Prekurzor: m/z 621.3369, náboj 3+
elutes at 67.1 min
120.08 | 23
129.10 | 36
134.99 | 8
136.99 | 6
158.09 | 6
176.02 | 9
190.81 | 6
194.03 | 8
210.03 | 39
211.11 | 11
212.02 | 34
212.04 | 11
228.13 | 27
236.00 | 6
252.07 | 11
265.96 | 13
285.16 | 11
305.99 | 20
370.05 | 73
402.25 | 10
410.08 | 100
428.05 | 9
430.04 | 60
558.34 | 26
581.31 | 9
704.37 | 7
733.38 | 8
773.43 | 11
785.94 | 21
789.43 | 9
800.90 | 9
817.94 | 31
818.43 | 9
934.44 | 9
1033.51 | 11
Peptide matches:
- VQGLGFVKVNM[+15.9949]DGVGIGR | strong
Modifications: oxidation on M11 | Formula: C81H136N24O24S | Monoisotopic mass: 1860.9880 Da | Backbone bonds with an ion: 8 of 17 | Neutral mass: 1860.989 Da | Residues whose order the peaks leave open: V1-Q2, L4-G5, F6-V7, N10-D12, G13-V14, G15-R18
Peak annotations:
- 402.25: y(4)
- 558.34: y(6)
- 934.44: y(9)
- 1033.51: y(10)
- 581.31: y(11)²⁺
- 704.37: y(13)²⁺
- 789.43: y(15)²⁺
- 817.94: y(16)²⁺
- 228.13: b(2)
- 285.16: b(3)
- 785.94: y(16)-CH4SO²⁺
- 211.11: b(2)-NH3
- 120.08: imm(F)

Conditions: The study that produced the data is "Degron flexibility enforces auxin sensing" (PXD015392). Origin (species): Arabidopsis thaliana. The digesting enzyme was trypsin. The peptides were measured on Q Exactive Plus.